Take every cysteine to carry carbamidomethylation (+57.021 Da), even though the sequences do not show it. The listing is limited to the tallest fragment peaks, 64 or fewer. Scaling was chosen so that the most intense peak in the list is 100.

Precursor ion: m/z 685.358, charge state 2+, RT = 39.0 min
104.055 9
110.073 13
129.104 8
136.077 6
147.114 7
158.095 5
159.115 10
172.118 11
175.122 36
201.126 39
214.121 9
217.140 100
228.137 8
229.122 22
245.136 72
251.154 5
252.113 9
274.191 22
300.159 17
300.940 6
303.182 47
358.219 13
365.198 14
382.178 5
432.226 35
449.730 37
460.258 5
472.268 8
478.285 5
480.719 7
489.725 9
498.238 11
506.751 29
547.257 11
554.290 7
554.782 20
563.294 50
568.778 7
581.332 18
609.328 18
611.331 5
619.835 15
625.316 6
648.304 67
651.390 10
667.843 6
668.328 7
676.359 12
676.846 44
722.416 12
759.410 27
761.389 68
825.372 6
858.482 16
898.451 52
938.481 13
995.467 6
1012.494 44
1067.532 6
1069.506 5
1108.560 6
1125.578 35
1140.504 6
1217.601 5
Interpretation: MILNHLTDEQR
How sure: high, 99%
Mods: none; Formula: C57H96N18O19S; Explained intensity: 77%; From protein: Probable DNA-directed RNA polymerase subunit delta (rpoE, A0A1D2LST6); Residues: 1-11; Organism: Brochothrix thermosphacta; Precursor neutral mass: 1368.701 Da; Stretches of unproven order: none
Peak annotations:
104.055  Imm-M
110.073  Imm-H
158.095  y1-NH3
175.122  y1
217.140  a2
228.137  int. LN
245.136  b2
251.154  int. HL
252.113  int. NH
303.182  y2
358.219  b3
365.198  int. LNH
432.226  y3
449.730  y7^2+
472.268  b4
478.285  int. ILNH
498.238  y8-NH3^2+
506.751  y8^2+
547.257  y4
554.290  y9-H2O^2+
554.782  y9-NH3^2+
563.294  y9^2+
581.332  a5
609.328  b5
619.835  y10^2+
648.304  y5
676.359  precursor-H2O^2+
676.846  precursor-NH3^2+
722.416  b6
761.389  y6
898.451  y7
938.481  b8
995.467  y8-NH3
1012.494  y8
1067.532  b9
1108.560  y9-NH3
1125.578  y9

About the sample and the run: Experimental condition: material: bacterial cells; medium: meat simulation medium; time: exponential growth phase. The proteins underwent trypsin digestion. Recorded with HCD fragmentation (instrument: Q Exactive HF-X).